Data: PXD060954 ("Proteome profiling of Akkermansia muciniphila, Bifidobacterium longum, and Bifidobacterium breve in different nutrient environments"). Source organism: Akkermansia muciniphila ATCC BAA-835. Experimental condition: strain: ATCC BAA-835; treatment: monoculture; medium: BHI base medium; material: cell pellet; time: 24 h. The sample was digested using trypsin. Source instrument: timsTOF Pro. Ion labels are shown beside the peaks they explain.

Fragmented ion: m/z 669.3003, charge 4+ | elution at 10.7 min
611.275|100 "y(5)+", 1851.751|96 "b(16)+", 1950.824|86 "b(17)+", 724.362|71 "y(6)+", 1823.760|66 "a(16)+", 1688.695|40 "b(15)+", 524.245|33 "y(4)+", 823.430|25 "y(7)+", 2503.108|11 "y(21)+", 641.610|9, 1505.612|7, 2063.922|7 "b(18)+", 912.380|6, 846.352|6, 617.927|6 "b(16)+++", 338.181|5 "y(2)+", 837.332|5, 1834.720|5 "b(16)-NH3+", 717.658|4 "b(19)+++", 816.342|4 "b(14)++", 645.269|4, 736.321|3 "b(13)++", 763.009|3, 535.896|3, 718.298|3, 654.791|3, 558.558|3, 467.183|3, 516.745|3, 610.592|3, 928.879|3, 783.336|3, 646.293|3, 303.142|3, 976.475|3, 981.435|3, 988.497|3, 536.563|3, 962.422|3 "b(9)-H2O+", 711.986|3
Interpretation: GNFASTHQHPHEQC[Carbamidomethyl]GYVISGEYR
Chance of being right: 90%
PTMs: carbamidomethylation on C14 | Elemental formula: C115H164N36O37S | Bonds covered: 9 of 22 | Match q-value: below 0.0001 | Protein match: Cupin 2 conserved barrel domain protein (Amuc_0833, B2UQD1) | Protein positions: 45-67 | Taxon: Akkermansia muciniphila | Observed mass: 2673.172 Da